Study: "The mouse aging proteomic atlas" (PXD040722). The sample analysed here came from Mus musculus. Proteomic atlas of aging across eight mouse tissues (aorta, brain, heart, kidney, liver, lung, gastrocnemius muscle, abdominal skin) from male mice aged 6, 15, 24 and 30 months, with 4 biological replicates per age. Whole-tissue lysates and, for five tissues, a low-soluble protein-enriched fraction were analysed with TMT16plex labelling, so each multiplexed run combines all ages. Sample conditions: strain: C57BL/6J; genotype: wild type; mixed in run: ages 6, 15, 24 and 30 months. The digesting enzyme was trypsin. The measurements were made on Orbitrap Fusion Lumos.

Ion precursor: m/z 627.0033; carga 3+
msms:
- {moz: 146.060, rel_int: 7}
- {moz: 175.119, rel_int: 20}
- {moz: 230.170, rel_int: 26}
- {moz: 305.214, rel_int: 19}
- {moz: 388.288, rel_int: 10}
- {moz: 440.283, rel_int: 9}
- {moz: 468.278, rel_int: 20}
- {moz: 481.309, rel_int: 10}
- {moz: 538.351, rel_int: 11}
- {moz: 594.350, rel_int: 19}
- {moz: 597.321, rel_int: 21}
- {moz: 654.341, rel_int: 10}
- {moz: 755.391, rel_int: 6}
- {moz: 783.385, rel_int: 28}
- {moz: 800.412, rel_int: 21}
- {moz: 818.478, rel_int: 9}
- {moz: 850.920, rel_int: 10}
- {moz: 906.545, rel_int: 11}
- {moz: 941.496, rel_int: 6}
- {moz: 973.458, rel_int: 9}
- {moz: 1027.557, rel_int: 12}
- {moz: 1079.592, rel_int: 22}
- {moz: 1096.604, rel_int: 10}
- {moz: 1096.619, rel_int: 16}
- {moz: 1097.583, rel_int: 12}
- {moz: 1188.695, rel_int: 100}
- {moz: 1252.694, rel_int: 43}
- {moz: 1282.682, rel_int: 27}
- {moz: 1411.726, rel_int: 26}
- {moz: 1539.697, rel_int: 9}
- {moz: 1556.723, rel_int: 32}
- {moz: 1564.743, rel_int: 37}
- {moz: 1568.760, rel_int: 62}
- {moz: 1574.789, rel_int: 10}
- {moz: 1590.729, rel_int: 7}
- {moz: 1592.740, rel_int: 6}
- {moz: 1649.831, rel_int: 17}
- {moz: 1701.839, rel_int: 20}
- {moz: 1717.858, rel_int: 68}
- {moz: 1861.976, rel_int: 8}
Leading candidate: (tmtpro)-YEGEW(kyn)ANNK(tmtpro)R
Posterior probability: 90%
Runners-up: n/a
Monoisotopic mass: 1877.9881 Da
Matched intensity: 31%
Bonds covered: 6 of 9
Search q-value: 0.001
Organism: Mus musculus
Peak identities:
- y1, 175.119
- intact tag, 305.214
- a1, 440.283
- b1, 468.278
- b2, 597.321
- b3, 654.341
- a4, 755.391
- b4, 783.385
- y4-NH3, 818.478
- y5, 906.545
- b5, 973.458
- y6-NH3, 1079.592
- y6, 1096.619
- y8, 1282.682
- y9, 1411.726